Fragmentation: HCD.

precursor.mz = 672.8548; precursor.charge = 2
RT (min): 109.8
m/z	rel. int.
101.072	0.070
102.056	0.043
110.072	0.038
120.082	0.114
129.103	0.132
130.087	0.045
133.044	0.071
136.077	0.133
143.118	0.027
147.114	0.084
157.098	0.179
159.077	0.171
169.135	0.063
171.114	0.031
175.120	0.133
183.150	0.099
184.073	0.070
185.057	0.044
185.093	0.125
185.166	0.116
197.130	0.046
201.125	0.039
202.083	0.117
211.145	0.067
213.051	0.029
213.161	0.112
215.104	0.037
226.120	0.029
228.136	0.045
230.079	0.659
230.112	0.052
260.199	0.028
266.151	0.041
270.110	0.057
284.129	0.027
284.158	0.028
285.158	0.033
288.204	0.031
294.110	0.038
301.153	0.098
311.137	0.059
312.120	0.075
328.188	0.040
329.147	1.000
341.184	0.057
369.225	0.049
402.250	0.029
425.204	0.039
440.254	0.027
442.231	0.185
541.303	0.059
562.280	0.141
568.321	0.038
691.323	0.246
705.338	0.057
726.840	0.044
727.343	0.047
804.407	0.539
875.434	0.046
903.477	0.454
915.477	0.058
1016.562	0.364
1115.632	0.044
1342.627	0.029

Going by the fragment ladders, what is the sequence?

Converting the precursor at m/z 672.8548 (2+) to neutral mass gives 1343.695 Da.

y-ion series, C-terminus onward, starting at 19.018 (water plus a proton):
y1 175.120: +156.102 = R
y2 288.204: +113.084 = L/I
y3 402.250: +114.046 = N
y4 562.280: +160.030 = C(+57.02)
y5 691.323: +129.043 = E
y6 804.407: +113.084 = L/I
y7 903.477: +99.070 = V
y8 1016.562: +113.085 = L/I
y9 1115.632: +99.070 = V
Last y ion to whole peptide (MH+): 229.07 = a gap that may be D + N (this step gives no order)

b-ion ladder, read starting at the N-terminus, from a single proton (1.007):
b2 230.079: +229.072 = a gap that may be D + N (this step gives no order)
b3 329.147: +99.068 = V
b4 442.231: +113.084 = L/I
b5 541.303: +99.072 = V

What the steps support is (229.072 Da)VLVLEC(cam)NLR; they leave the rest open. L = Leu or Ile.

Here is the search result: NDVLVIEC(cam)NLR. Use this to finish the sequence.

229.072 = ND (calculated 229.070)
Calculated mass 1343.687 Da; observed 1343.695 Da.

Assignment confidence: confident, 99%
Marked peaks: 329.147 (b3) | 230.079 (b2) | 804.407 (y6) | 903.477 (y7) | 1016.562 (y8) | 691.323 (y5) | 442.231 (b4) | 562.280 (y4) | 175.120 (y1) | 202.083 (a2) | 185.166 (int(VL-28)) | 213.161 (int(VL)) | 301.153 (a3) | 312.120 (b3-17) | 133.044 (imm. C(cam)) | 311.137 (b3-18) | 541.303 (b5) | 228.136 (int(NL)) | 1115.632 (y9) | 102.056 (imm. E) | 328.188 (int(DVL)) | 425.204 (b4-17) | 215.104 (int(DV)) | 288.204 (y2) | 213.051 (b2-17) | 402.250 (y3)